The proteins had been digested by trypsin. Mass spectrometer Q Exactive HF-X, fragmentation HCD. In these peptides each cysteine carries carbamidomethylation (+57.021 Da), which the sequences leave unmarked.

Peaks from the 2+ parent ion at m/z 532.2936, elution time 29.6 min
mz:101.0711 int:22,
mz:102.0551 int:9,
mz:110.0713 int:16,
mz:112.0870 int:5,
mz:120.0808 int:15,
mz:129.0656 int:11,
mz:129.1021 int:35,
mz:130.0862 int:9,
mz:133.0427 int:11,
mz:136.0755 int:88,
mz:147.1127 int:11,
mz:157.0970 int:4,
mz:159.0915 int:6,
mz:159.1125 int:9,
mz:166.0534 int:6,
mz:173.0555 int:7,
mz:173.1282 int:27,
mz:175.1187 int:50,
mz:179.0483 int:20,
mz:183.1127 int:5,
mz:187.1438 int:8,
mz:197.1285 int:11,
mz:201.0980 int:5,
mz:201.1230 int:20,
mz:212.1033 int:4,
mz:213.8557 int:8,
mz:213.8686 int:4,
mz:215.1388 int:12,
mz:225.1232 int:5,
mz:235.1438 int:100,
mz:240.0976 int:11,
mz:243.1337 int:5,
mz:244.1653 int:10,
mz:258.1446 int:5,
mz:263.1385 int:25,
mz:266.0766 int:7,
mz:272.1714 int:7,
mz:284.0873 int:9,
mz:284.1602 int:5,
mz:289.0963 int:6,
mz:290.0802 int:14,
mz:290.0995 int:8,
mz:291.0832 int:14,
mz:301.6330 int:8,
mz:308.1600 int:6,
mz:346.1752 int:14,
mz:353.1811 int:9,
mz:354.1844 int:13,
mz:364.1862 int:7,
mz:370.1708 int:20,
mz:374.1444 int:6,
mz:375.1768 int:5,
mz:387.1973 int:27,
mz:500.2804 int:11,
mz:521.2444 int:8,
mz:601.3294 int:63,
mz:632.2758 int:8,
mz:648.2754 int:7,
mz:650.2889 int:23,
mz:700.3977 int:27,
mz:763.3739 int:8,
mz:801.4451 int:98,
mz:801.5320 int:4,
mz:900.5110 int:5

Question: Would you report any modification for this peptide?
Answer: No.

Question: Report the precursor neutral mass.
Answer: From (m/z − 1.00728) × 2 we get 1062.573 Da.

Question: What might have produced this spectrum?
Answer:
1. YVTVTIPDR, 0.99

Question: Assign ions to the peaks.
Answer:
175.1187 → y1
387.1973 → y3
500.2804 → y4
601.3294 → y5
700.3977 → y6
801.4451 → y7
900.5110 → y8
263.1385 → b2
364.1862 → b3
370.1708 → y3-NH3
346.1752 → b3-H2O
235.1438 → a2
173.1282 → int(VT-CO)
183.1127 → int(VT-H2O)
187.1438 → int(TI-CO)
197.1285 → int(TI-H2O)
201.1230 → int(VT)
215.1388 → int(TI)
112.0870 → immonium R-NH3
136.0755 → immonium Y

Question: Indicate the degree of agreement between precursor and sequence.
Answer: Compared with the calculated m/z (532.2928), the error amounts to +1.6 ppm.

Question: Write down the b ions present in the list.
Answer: b2 and b3.

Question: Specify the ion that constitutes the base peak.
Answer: Identity of m/z 235.1438: a2 - the first 2 residues (YV), charge 1+, minus CO.